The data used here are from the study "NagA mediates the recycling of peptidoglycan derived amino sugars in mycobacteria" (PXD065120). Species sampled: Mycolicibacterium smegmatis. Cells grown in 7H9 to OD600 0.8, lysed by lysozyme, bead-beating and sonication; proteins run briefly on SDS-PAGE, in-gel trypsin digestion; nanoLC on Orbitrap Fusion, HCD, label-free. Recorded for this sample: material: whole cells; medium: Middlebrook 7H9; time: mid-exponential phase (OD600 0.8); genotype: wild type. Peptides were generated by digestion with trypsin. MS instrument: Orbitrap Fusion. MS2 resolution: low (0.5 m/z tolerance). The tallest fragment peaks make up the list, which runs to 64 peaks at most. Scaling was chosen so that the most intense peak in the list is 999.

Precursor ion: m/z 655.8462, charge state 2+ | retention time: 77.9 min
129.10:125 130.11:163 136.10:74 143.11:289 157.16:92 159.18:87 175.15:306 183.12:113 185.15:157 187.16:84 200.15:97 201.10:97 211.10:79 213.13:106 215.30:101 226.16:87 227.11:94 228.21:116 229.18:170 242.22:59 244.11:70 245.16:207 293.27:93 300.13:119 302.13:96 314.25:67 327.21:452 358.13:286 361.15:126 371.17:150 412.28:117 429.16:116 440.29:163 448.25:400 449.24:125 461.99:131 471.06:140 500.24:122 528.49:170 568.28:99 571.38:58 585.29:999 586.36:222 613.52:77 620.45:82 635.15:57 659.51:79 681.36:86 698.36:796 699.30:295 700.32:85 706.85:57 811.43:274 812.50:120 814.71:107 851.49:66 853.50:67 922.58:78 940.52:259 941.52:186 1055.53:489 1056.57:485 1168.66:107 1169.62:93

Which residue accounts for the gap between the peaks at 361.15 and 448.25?
The spacing of 87.10 matches serine (S), whose residue mass is 87.03.

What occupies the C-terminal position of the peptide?
Arginine (R).

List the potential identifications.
{"AALDEILHSWR": "99%"}

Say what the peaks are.
143.11 is b(2), 157.16 is y(1)-H2O, 159.18 is immonium W, 175.15 is y(1), 228.21 is a(3), 361.15 is y(2), 371.17 is b(4), 448.25 is y(3), 449.24 is y(3) isotope, 500.24 is b(5), 528.49 is y(8) 2+, 568.28 is y(4)-NH3, 585.29 is y(4), 586.36 is y(4) isotope, 613.52 is b(6), 620.45 is y(10) 2+, 681.36 is y(5)-NH3, 698.36 is y(5), 699.30 is y(5) isotope, 811.43 is y(6), 812.50 is y(6) isotope, 940.52 is y(7), 941.52 is y(7) isotope, 1055.53 is y(8), 1168.66 is y(9), 1169.62 is y(9) isotope

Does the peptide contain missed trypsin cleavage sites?
No.

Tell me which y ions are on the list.
y1, y2, y3, y4, y5, y6, y7, y8, y9 and y10.